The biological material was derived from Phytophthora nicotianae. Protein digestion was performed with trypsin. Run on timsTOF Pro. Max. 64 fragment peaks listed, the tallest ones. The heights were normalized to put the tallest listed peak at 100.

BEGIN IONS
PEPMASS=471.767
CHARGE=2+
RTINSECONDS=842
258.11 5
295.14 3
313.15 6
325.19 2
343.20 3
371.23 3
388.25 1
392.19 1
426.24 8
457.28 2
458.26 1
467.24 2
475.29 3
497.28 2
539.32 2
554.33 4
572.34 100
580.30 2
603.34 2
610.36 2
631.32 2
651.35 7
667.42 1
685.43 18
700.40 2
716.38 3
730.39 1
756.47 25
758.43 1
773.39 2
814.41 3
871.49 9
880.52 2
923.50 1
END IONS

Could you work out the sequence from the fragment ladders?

Precursor m/z 471.767 at 2+ works out to 941.519 Da neutral mass.

Take water plus a proton (19.018) as the start and read the y series from the C-terminus:
y 388.25: +369.23 = an open gap
y 475.29: +87.04 = S
y 572.34: +97.05 = P
y 685.43: +113.09 = L/I
y 756.47: +71.04 = A
y 871.49: +115.02 = D
Last y ion to MH+: 71.04 = A

These steps get as far as ADALPS[gap 369.23], leaving the gaps open. L is written for L/I.

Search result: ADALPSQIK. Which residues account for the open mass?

369.23 = QIK (calculated 369.238)
Whole peptide: calculated 941.518 Da, measured 941.519.

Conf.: 99%
Annotated peaks: 388.25 y3 | 475.29 y4 | 572.34 y5 | 685.43 y6 | 756.47 y7 | 871.49 y8 | 258.11 b3 | 371.23 y3-NH3 | 457.28 y4-H2O | 458.26 y4-NH3 | 554.33 y5-H2O | 667.42 y6-H2O | 295.14 internal PSQ-H2O | 313.15 internal PSQ | 426.24 internal LPSQ